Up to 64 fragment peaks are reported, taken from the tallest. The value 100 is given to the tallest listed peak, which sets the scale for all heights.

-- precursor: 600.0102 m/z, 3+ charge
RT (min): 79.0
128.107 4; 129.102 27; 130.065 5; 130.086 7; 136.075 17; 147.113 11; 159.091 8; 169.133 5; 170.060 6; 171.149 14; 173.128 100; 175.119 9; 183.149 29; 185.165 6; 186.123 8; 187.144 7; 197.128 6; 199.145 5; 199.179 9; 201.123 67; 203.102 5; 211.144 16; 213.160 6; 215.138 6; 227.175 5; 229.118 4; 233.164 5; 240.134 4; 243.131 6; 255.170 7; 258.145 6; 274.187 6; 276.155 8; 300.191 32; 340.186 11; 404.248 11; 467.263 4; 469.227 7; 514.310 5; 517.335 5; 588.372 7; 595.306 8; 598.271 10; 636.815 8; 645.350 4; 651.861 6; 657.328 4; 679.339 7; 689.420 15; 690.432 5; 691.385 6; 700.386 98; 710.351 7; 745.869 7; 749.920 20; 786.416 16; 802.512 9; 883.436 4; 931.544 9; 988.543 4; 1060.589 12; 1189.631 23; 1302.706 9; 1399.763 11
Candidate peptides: {"SLVVPLEEEITALKEK": "confident"}
Mods: none
Formula: C81H140N18O27
Calculated monoisotopic mass: 1797.0135 Da
Intensity explained: 76%
Backbone bonds with an ion: 13 of 15
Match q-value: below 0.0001
Protein: FYVE-type domain-containing protein (A0A7M7J0T8)
Residues: 212-227
Organism: Nasonia vitripennis
Fragment assignments:
147.11	y1
276.16	y2
404.25	y3
517.34	y4
588.37	y5
689.42	y6
931.54	y8
1060.59	y9
1189.63	y10
1302.71	y11
651.86	y11++
1399.76	y12
700.39	y12++
749.92	y13++
201.12	b2
300.19	b3
129.10	y1-H2O
130.09	y1-NH3
258.15	y2-H2O
691.39	y12-H2O++
173.13	a2
169.13	internal VP-CO
171.15	internal VV-CO
183.15	internal PL-CO
185.17	internal LV-CO
187.14	internal IT-CO
197.13	internal VP
199.15	internal VV
211.14	internal PL
213.16	internal LV
215.14	internal IT
243.13	internal LE
340.19	internal PLE
469.23	internal PLEE
598.27	internal PLEEE

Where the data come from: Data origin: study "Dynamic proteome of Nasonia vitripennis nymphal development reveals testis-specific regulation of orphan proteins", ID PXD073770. Origin (species): Nasonia vitripennis. enzyme=trypsin. These spectra were measured on Q Exactive HF.